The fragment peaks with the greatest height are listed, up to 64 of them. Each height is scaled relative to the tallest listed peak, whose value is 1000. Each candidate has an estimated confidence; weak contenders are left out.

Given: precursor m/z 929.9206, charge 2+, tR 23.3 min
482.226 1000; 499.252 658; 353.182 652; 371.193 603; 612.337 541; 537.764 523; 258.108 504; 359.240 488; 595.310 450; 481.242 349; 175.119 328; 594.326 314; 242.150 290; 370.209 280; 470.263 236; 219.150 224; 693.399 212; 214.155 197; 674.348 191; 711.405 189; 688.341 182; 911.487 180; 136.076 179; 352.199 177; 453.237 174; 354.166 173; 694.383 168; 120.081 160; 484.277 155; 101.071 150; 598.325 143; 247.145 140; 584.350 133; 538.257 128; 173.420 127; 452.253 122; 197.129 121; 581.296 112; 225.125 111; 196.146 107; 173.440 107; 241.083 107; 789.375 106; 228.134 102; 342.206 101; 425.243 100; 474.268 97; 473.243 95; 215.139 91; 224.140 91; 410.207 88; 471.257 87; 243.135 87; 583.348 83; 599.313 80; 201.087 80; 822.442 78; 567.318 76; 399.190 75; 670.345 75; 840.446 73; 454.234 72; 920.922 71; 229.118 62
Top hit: FVYMEDERDAEDAIR
Match confidence: confident, 99%
Theoretical neutral mass: 1857.8203 Da
Precursor error: +3.4 ppm
Intensity explained: 20%
Termini: one end was not made by the enzyme
Peak identities: 175.119 is y1; 359.240 is y3; 474.268 is y4; 674.348 is y6; 789.375 is y7; 473.243 is y8++; 537.764 is y9++; 247.145 is b2; 410.207 is b3; 219.150 is a2; 920.922 is precursor-H2O++; 120.081 is imm. F; 136.076 is imm. Y

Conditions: The sample comes from Arabidopsis thaliana. For digestion, trypsin was used. The spectra come from Q Exactive, and fragmentation was by HCD.